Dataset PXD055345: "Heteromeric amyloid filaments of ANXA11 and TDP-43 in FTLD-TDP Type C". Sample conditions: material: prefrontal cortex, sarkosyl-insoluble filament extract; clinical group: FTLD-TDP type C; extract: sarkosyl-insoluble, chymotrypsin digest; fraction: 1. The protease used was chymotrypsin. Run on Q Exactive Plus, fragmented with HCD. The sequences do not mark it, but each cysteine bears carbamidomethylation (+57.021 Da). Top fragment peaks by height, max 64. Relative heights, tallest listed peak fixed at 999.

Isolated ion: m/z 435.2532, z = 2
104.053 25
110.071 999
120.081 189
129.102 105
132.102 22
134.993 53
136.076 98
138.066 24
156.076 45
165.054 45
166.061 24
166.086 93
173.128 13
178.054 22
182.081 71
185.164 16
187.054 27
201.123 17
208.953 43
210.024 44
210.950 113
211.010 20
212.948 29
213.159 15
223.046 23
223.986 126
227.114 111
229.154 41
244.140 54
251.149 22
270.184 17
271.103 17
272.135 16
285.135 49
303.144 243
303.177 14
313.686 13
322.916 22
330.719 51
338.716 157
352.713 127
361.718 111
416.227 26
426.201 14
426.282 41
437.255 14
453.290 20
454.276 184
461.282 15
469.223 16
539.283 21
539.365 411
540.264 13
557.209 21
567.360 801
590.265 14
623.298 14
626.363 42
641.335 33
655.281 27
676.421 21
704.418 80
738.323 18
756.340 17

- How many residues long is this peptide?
  Peptide length = 7 residues.

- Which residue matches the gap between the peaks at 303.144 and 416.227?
  The separation is 113.083, consistent with leucine or isoleucine (L/I) at residue mass 113.084.

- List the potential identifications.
  - SRPIIHF: 95%

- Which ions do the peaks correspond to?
  * 166.09 = y1 +F
* 303.14 = y2 +H
* 416.23 = y3 +I
* 626.36 = y5 +PI
* 313.69 = y5++
* 244.14 = b2 +SR
* 454.28 = b4 +PI
* 567.36 = b5 +I
* 704.42 = b6 +H
* 352.71 = b6++
* 285.14 = y2-H2O
* 227.11 = b2-NH3
* 437.26 = b4-NH3
* 426.28 = a4
* 539.37 = a5
* 676.42 = a6
* 251.15 = int IH
* 110.07 = H immonium
* 120.08 = F immonium

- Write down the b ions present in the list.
  b2, b4, b5 and b6.

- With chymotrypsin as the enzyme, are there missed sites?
  No missed cleavages.

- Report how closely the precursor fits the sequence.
  With a calculated m/z of 435.2532, the error comes to -0.1 ppm.